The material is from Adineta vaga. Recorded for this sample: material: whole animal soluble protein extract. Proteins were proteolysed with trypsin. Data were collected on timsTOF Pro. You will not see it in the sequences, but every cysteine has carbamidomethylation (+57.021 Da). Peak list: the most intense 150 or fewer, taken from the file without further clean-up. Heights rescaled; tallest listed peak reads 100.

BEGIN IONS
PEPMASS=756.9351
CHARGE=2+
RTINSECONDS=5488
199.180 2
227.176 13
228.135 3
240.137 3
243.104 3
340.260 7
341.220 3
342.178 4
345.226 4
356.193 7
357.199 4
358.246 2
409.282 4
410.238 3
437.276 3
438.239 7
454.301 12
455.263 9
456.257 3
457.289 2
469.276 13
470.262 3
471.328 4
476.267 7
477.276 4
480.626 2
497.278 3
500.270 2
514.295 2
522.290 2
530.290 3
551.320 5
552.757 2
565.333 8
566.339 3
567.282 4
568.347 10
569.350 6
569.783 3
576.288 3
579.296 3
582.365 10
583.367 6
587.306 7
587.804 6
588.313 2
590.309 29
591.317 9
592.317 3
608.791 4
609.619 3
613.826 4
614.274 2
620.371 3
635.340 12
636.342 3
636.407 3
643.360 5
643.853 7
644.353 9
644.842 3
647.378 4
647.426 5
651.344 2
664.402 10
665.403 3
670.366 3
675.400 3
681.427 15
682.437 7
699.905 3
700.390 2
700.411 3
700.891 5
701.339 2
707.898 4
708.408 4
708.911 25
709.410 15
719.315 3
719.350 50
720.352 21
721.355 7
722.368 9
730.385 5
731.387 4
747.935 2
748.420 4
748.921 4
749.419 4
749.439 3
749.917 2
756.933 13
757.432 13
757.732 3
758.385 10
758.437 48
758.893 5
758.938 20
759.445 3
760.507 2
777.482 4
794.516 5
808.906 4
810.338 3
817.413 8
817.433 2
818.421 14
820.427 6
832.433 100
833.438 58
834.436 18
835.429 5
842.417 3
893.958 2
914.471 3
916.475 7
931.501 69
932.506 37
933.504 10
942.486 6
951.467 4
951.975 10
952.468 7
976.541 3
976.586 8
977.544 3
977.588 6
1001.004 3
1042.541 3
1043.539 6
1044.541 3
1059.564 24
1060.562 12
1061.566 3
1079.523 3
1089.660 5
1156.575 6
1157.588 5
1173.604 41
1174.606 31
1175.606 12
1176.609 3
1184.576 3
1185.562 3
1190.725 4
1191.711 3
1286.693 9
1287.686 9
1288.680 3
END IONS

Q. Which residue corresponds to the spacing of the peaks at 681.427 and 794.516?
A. The spacing comes out at 113.089. That corresponds to leucine or isoleucine (L/I), residue mass 113.084.

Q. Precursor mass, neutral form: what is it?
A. The neutral mass is 1511.856 Da, from (m/z − 1.00728) × 2.

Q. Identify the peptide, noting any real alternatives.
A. LLINQVLENMGLR
Match probability: 0.99
Next best: none close

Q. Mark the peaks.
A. y3 (345.226), y4 (476.267), y5 (590.309), y6 (719.350), y7 (832.433), y8 (931.501), y9 (1059.564), y9++ (530.290), y10 (1173.604), y10++ (587.306), y11 (1286.693), y11++ (643.853), y12++ (700.390), b2 (227.176), b3 (340.260), b4 (454.301), b5 (582.365), b6 (681.427), b7 (794.516), y6-H2O (701.339), y8-NH3 (914.471), y9-NH3 (1042.541), y10-NH3 (1156.575), y11-NH3++ (635.340), b4-NH3 (437.276), b5-NH3 (565.333), b6-NH3 (664.402), b7-NH3 (777.482), a2 (199.180), precursor-H2O++ (747.935), precursor-NH3++ (748.420), precursor++ (756.933), int. IN (228.135), int. LIN (341.220), int. NQV (342.178), int. INQ (356.193), int. INQV (455.263), int. LINQ (469.276), int. QVLE (470.262), b5-NH3 isotope (566.339), b5 isotope (583.367), y10++ isotope (587.804), y5 isotope (591.317), y5 2nd isotope (592.317), y11++ isotope (644.353), b6-NH3 isotope (665.403), b6 isotope (682.437), y6 isotope (720.352), y6 2nd isotope (721.355), precursor-NH3++ isotope (748.921), precursor-NH3++ 2nd isotope (749.419), precursor-NH3++ 3rd isotope (749.917), precursor++ isotope (757.432), y7 isotope (833.438), y7 2nd isotope (834.436), y8 isotope (932.506), y8 2nd isotope (933.504), y9 isotope (1060.562), y9 2nd isotope (1061.566), y10-NH3 isotope (1157.588), y10 isotope (1174.606), y10 2nd isotope (1175.606), y10 3rd isotope (1176.609), y11 isotope (1287.686), y11 2nd isotope (1288.680)

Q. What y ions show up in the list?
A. y3, y4, y5, y6, y7, y8, y9, y10, y11 and y12.